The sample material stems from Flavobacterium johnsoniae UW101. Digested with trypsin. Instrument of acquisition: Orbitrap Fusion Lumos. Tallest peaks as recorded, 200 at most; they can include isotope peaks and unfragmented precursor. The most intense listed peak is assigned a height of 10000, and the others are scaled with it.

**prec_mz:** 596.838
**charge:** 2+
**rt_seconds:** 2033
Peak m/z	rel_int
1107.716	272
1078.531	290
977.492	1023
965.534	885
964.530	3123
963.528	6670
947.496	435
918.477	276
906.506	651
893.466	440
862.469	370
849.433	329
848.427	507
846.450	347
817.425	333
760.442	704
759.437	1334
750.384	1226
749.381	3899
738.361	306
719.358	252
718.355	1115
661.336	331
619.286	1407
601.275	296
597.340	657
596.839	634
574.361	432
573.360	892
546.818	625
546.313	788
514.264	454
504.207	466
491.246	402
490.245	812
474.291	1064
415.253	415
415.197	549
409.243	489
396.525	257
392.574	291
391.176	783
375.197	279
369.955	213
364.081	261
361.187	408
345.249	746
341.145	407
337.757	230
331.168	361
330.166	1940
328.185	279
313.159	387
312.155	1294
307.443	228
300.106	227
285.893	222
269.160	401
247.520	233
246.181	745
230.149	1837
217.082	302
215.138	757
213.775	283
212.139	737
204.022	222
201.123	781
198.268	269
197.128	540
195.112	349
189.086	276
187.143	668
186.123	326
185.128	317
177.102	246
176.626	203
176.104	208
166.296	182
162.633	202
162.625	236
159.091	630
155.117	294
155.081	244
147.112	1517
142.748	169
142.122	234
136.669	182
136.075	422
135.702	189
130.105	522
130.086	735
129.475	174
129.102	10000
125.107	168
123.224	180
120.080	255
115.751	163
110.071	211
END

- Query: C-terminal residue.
  K (lysine).

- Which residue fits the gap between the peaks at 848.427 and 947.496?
  The residue mass of valine (V) is 99.068, which matches the gap of 99.069.

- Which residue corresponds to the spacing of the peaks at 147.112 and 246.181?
  Peak-to-peak difference 99.069; matches valine (V), residue mass 99.068.

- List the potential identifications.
  TKGFWVEVVK (confidence 99%)

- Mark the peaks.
  y1-18 (129.102); y8 (963.528); y8 13C (964.530); b2 (230.149); y1 (147.112); y6 (759.437); y4 (474.291); y5 (573.360); y8 13C2 (965.534); int. GFWV (490.245); y9(2+) (546.313); int. GFW (391.176); y3 (345.249); y2 (246.181); b2-18 (212.139); y1-17 (130.086); y6 13C (760.442); prec(2+) 13C (597.340); y7 (906.506); prec(2+) (596.839); Imm-W (159.091); y9(2+) 13C (546.818); int. WVE (415.197); y1-18 13C (130.105); b7 (848.427); int. WVEV (514.264); b8 (947.496); y5 13C (574.361); int. GFWV 13C (491.246); b3-18 (269.160); b7 13C (849.433); int. VEV (328.185); Imm-F (120.080)
Probably co-isolated: LTDIPAGDYVK (2+, m/z 596.31): b2 (215.138); b3 (330.166); y3 (409.243); y7 (749.381); y8 (862.469); y9 (977.492)